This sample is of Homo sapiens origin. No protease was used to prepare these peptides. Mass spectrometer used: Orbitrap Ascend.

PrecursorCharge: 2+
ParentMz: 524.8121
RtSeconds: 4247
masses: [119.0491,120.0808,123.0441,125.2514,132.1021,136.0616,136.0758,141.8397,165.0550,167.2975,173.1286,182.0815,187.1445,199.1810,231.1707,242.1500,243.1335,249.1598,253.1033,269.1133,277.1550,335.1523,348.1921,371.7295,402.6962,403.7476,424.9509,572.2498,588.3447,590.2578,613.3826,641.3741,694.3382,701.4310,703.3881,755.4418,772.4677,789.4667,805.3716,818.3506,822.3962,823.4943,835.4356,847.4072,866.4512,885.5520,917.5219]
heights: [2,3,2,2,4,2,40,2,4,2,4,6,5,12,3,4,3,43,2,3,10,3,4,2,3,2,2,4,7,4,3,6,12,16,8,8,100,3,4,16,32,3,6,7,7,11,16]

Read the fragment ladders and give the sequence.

Precursor m/z 524.8121 at 2+ works out to 1047.610 Da neutral mass.

We read the y series from the C-terminus, starting from water plus a proton (19.018):
y1 132.1021: +113.0843 = L/I
y? 588.3447: +456.2426 = a gap, not read here
y? 701.4310: +113.0863 = L/I
y? 772.4677: +71.0367 = A
y? 885.5520: +113.0843 = L/I
Spacing between the final y ion and MH+: 163.06 = Y

b ladder, starting at 1.007 for a proton, read from the N-terminus:
b2 277.1550: +276.1477 = a mass that would fit L/I + Y
b3 348.1921: +71.0371 = A
b? 789.4667: +441.2746 = a gap, not read here
b? 917.5219: +128.0552 = Q
The whole peptide (MH+ - H2O) lies 113.08 above the last b ion, matching L/I

Joining the ladders at b 789.4667 and y 588.3447: 328.19 = a gap, not read here

Together the steps give YLAL<gap 328.19>QL, with each open stretch written as its mass. L is written for L/I.

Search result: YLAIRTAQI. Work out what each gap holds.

328.19 = RTA (calculated 328.186)
Its calculated mass is 1047.608 Da, and the precursor gives 1047.610.

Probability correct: 0.99
Identified fragments: 772.4677 [y7], 249.1598 [a2], 136.0758 [imm Y], 701.4310 [y6], 917.5219 [b8], 885.5520 [y8], 277.1550 [b2], 755.4418 [y7-NH3], 588.3447 [y5], 132.1021 [y1], 242.1500 [y2-H2O], 348.1921 [b3], 243.1335 [y2-NH3], 789.4667 [b7]